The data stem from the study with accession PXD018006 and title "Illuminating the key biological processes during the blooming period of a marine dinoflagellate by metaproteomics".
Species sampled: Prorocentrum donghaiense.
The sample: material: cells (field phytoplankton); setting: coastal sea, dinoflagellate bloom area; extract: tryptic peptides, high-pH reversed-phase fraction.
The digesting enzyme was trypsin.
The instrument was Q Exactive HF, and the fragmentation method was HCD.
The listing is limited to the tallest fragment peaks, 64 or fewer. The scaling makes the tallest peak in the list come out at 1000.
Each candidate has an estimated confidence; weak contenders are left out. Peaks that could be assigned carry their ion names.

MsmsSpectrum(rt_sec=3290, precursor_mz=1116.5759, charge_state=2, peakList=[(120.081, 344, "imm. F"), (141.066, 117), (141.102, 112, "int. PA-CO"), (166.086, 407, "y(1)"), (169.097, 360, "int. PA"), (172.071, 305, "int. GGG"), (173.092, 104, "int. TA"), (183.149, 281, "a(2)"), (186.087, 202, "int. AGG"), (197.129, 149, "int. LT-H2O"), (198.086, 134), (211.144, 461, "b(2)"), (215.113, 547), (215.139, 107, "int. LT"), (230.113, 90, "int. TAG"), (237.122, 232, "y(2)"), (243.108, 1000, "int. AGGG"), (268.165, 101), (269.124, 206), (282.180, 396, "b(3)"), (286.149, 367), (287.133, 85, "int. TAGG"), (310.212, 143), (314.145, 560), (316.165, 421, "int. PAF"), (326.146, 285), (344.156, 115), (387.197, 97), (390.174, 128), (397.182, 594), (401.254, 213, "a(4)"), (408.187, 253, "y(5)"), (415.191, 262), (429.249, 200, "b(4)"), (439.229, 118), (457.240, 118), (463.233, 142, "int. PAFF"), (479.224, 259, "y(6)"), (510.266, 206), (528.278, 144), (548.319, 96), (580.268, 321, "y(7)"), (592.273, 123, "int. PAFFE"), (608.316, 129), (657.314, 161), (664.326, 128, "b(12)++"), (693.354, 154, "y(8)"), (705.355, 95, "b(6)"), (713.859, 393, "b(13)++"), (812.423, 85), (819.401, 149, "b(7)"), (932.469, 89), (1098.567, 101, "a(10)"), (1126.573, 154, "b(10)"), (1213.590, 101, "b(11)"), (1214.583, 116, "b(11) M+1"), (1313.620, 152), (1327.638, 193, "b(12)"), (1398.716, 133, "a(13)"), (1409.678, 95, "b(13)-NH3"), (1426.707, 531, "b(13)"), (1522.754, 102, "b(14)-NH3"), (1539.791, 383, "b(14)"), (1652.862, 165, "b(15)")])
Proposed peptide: LPAFFENLGHSNVILTAGGGAF - 99%
Theoretical neutral mass: 2231.1375 Da
Mass error: -0.1 ppm
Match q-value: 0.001
Order taken from the database: L1-P2, F5-E6, L8-H10